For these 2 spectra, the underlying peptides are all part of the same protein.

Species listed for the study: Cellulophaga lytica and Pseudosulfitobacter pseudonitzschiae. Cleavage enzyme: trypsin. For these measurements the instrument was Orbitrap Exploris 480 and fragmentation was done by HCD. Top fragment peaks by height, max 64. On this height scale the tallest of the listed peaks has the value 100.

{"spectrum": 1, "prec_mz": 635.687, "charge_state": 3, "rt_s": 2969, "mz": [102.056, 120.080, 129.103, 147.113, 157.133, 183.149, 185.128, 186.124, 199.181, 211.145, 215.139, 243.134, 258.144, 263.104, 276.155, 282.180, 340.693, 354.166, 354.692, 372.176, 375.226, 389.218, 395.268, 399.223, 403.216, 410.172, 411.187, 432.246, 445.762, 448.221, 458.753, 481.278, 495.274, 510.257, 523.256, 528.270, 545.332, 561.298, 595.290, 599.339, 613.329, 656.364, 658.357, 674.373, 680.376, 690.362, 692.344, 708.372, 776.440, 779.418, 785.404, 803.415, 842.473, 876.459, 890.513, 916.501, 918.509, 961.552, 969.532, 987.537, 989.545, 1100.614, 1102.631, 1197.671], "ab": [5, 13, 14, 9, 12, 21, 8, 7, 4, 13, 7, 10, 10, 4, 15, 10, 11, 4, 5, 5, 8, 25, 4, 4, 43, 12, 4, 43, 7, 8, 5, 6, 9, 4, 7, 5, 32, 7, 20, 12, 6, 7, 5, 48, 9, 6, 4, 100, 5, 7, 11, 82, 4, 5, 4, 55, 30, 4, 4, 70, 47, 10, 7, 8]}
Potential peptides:
1. GKFDFLPIALEELGVEK [99%]
Annotated peaks: 102.056 [imm(E)], 120.080 [imm(F)], 129.103 [y1-H2O], 147.113 [y1], 157.133 [IA-CO internal], 183.149 [LP-CO internal], 185.128 [IA internal], 186.124 [b2], 211.145 [LP internal], 215.139 [LE-CO internal], 243.134 [LE internal], 258.144 [y2-H2O], 263.104 [FD internal], 276.155 [y2], 282.180 [PIA internal], 354.166 [LEE-H2O internal], 354.692 [b6 2+], 372.176 [LEE internal], 375.226 [y3], 395.268 [LPIA internal], 399.223 [ELGV internal], 403.216 [b7 2+], 410.172 [FDF internal], 432.246 [y4], 448.221 [b4], 458.753 [y8 2+], 495.274 [b9 2+], 523.256 [FDFL internal], 545.332 [y5], 595.290 [b5], 599.339 [y11 2+], 656.364 [y6-H2O], 674.373 [y6], 680.376 [a6], 690.362 [b6-H2O], 708.372 [b6], 785.404 [y7-H2O], 803.415 [y7], 890.513 [a8], 916.501 [y8], 918.509 [b8], 961.552 [a9], 969.532 [y9-H2O], 987.537 [y9], 989.545 [b9], 1100.614 [y10], 1102.631 [b10], 1197.671 [y11]

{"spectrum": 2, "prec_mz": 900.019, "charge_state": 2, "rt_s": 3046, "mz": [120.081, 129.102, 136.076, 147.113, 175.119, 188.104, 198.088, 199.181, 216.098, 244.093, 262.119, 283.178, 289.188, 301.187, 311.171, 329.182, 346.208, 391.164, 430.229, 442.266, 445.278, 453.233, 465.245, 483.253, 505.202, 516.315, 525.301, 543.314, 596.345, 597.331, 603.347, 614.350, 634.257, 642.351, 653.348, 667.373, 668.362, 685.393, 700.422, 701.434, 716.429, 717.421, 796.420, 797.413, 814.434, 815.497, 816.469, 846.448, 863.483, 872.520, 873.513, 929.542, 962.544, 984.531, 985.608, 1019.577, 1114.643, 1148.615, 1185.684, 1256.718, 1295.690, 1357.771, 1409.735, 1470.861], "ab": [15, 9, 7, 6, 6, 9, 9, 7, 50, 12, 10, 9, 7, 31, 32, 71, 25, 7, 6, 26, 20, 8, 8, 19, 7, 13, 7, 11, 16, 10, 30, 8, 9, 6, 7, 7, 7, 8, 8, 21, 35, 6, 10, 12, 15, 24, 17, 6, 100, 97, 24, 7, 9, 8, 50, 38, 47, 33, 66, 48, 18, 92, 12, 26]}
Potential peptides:
1. NTLITAAEIGVLSAVGAAK [99%]
Annotated peaks: 129.102 [y1-H2O], 147.113 [y1], 188.104 [a2], 198.088 [b2-H2O], 216.098 [b2], 289.188 [y3], 301.187 [a3], 311.171 [b3-H2O], 329.182 [b3], 346.208 [y4], 442.266 [b4], 445.278 [y5], 516.315 [y6], 525.301 [b5-H2O], 543.314 [b5], 596.345 [b6-H2O], 597.331 [b6-NH3], 603.347 [y7], 614.350 [b6], 667.373 [b7-H2O], 668.362 [b7-NH3], 685.393 [b7], 716.429 [y8], 796.420 [b8-H2O], 797.413 [b8-NH3], 814.434 [b8], 815.497 [y9], 872.520 [y10], 984.531 [b10], 985.608 [y11], 1114.643 [y12], 1185.684 [y13], 1256.718 [y14], 1357.771 [y15], 1470.861 [y16]
Probably mixed in: ENFNFEGVPISLFMR (2+), giving 175.119 [y1], 244.093 [b2], 391.164 [b3], 505.202 [b4], 653.348 [y5], 863.483 [y7], 962.544 [y8], 1019.577 [y9], 1148.615 [y10], 1295.690 [y11]

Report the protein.
Molybdopterin molybdenumtransferase (Celly_2805, F0RB45, Cellulophaga lytica).

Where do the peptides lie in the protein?
NTLITAAEIGVLSAVGAAK (147-165), GKFDFLPIALEELGVEK (249-265).

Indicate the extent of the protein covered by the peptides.
36 of the 399 residues, or 9%.